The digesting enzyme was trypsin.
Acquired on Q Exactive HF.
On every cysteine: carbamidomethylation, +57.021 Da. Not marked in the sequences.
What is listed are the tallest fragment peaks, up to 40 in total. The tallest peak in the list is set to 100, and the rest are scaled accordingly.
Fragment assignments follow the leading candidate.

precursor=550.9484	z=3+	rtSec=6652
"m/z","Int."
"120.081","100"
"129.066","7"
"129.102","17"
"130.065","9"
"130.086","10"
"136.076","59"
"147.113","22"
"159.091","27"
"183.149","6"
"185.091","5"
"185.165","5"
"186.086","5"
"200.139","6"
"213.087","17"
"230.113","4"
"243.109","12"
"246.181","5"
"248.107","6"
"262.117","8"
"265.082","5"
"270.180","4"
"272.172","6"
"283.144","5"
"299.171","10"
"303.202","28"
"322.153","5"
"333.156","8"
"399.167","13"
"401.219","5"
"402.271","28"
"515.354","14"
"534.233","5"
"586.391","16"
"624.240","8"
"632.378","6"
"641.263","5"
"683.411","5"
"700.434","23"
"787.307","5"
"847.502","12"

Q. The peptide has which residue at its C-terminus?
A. Lysine (K)

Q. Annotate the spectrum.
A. 147.113 -> y1 +K | 246.181 -> y2 +V | 303.202 -> y3 +G | 402.271 -> y4 +V | 515.354 -> y5 +L | 586.391 -> y6 +A | 700.434 -> y7 +N | 847.502 -> y8 +F | 129.066 -> b2 +AG | 243.109 -> b3 +N | 641.263 -> b6 +PDW | 129.102 -> y1-H2O | 130.086 -> y1-NH3 | 683.411 -> y7-NH3 | 322.153 -> b4-H2O | 624.240 -> b6-NH3 | 787.307 -> b7-NH3 | 185.091 -> PD-CO internal | 186.086 -> NA internal | 213.087 -> PD internal | 262.117 -> FN internal | 270.180 -> LVG internal | 299.171 -> NAL internal | 333.156 -> FNA internal | 399.167 -> PDW internal | 120.081 -> imm. F | 136.076 -> imm. Y | 159.091 -> imm. W

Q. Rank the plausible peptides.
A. AGNPDWYFNALVGVK (confidence 99%)

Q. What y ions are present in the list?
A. y1, y2, y3, y4, y5, y6, y7 and y8.